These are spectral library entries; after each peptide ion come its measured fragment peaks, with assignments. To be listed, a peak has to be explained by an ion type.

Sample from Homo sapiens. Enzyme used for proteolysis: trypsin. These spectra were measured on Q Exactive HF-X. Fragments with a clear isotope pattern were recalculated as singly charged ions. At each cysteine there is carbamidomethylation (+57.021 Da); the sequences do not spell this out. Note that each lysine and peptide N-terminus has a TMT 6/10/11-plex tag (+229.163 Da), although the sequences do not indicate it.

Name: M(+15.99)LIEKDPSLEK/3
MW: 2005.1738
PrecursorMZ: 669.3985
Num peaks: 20
102.055 30 immonium E
230.171 971 tag ion
376.276 213 y1
377.206 70 b1
426.292 76 b2-CH4SO
487.308 24 y2-H2O
505.319 76 y2
539.377 54 b3-CH4SO
618.404 40 y3
663.724 24 p-NH3 3+
705.438 40 y4
784.471 37 y5-H2O
802.489 649 y5
1025.678 46 b5-CH4SO
1140.705 999 b6-CH4SO
1204.704 88 b6
1274.777 71 y7
1403.817 32 y8
1516.901 50 y9
1629.990 50 y10
P(correct): 99%

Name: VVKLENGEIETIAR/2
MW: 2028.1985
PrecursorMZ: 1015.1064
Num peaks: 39
112.087 11 immonium R-NH3
158.093 16 y1-NH3
175.119 134 y1
229.130 23 y2-NH3
230.171 251 tag ion
246.157 26 y2
301.244 79 a1
329.239 129 b1
359.241 16 y3
400.313 14 a2
428.308 61 b2
460.289 87 y4
589.332 13 y5
702.416 53 y6
757.572 20 a3
785.566 67 b3
888.481 27 y8
898.651 33 b4
985.499 15 y9-NH3
1002.525 61 y9
1027.694 41 b5
1131.568 41 y10
1141.737 31 b6
1244.650 58 y11
1299.806 31 a8
1327.802 132 b8
1412.892 13 a9
1440.887 55 b9
1541.934 13 a10
1569.930 120 b10
1601.909 71 y12
1642.982 12 a11
1652.966 82 b11-H2O
1670.978 87 b11
1700.978 115 y13
1766.051 19 b12-H2O
1784.061 22 b12
1855.094 15 b13
2029.213 999 p
P(correct): 99%

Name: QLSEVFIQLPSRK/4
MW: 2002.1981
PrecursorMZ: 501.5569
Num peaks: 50
101.071 83 immonium Q
102.055 107 immonium E
112.087 15 immonium R-NH3
120.081 619 immonium F
183.113 35 int LS-H2O
185.092 16 int PS
199.072 62 int SE-H2O
201.124 35 int LS
214.156 73 int IQ-CO
217.083 35 int SE
219.150 44 int VF-CO
229.119 41 int EV
230.171 400 tag ion
233.166 154 int FI-CO
242.151 103 int IQ
247.145 40 int VF
261.161 40 int FI
330.234 124 a1
358.230 687 b1
376.277 184 y1
389.219 89 int FIQ
406.764 15 y5-NH3 2+
407.266 15 y5-NH3 2+ isotope
443.319 58 a2
470.302 42 y6-H2O 2+
470.793 60 y6-NH3 2+
471.315 402 b2
515.352 18 y2-NH3
530.351 44 a3
540.336 263 b3-H2O
558.346 339 b3
602.382 44 y3-NH3
659.393 116 a4
669.379 122 b4-H2O
687.389 768 b4
699.437 391 y4-NH3
716.463 109 y4
758.464 30 a5
786.459 182 b5
812.521 44 y5-NH3
829.547 180 y5
933.527 42 b6
940.582 23 y6-NH3
957.606 708 y6
1070.691 693 y7
1200.737 15 y8-NH3
1217.760 999 y8
1316.831 132 y9
1427.862 24 y10-H2O
1445.875 51 y10
P(correct): 99%